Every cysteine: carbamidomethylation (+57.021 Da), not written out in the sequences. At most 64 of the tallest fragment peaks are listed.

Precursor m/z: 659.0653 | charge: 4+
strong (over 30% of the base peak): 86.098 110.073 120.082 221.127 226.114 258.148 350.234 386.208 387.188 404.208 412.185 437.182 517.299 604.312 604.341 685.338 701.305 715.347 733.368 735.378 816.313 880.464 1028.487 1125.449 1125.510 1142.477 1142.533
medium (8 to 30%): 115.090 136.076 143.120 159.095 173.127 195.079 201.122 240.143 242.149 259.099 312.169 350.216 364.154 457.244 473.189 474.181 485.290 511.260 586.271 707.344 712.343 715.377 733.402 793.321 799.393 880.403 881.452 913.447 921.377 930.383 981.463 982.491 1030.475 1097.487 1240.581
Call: VLHYGDLDDNPQGEVTFESLQEK
Chance of being right: 0.90
Alternative assignments: none close
Modifications: none
Explained intensity: 49%
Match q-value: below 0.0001
Protein: Engulfment and cell motility protein 2 (ELMO2, Q96JJ3)
Residues: 578-600
Organism: Homo sapiens
Residues whose order the peaks leave open: V1-H3, Y4-D6, L7-D8, P11-F17, Q21-K23
Peak annotations: 404.21 -> y3+, 517.30 -> y4+, 604.34 -> y5+, 733.37 -> y6+, 350.22 -> b3+, 685.34 -> b6+, 913.45 -> b8+, 1028.49 -> b9+, 1142.53 -> b10+, 258.15 -> y2-H2O+, 386.21 -> y3-H2O+, 387.19 -> y3-NH3+, 715.38 -> y6-H2O+, 1125.51 -> b10-NH3+, 201.12 -> internal-VT, 242.15 -> internal-LQ, 364.15 -> internal-FES, 412.19 -> internal-PQGE, 86.10 -> imm. L/I, 110.07 -> imm. H, 120.08 -> imm. F, 136.08 -> imm. Y

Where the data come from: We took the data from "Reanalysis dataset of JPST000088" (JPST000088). The sample originates from Homo sapiens. Raw data were re-searched with three search engines and a combined score under target-decoy FDR control. Runs are repeated analyses of the same fibroblast line, with no experimental groups. Proteins were subjected to digestion with trypsin. The measurements were made on TripleTOF 5600.